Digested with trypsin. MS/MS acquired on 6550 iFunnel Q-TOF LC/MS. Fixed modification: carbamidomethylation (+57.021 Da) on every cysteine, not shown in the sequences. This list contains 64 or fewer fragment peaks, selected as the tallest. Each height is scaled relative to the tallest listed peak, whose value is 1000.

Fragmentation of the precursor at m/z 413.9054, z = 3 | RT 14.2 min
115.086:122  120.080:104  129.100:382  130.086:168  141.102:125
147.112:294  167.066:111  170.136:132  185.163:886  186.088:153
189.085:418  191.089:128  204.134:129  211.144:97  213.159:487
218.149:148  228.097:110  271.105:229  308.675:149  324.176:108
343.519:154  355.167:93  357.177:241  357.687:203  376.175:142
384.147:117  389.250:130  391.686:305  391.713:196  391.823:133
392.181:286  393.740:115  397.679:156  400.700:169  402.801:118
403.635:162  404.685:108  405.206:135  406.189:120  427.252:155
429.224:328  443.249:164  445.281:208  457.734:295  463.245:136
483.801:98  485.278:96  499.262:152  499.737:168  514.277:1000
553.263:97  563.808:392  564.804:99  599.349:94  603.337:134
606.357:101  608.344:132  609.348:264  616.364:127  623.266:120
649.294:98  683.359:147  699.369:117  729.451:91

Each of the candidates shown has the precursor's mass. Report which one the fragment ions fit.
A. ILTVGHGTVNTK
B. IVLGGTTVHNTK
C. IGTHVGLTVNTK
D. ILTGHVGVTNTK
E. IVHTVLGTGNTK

B = IVLGGTTVHNTK. b and y ions with a match: 2 for A, 8 for B, 2 for C, 3 for D and 4 for E.

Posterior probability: 99%
Assignments:
m/z 129.100: y1-H2O
m/z 130.086: y1-NH3
m/z 147.112: y1
m/z 185.163: a2
m/z 213.159: b2
m/z 391.713: y7-H2O 2+
m/z 429.224: y8 2+
m/z 457.734: y9 2+
m/z 499.262: y4
m/z 514.277: y10 2+
m/z 563.808: y11 2+
m/z 699.369: y6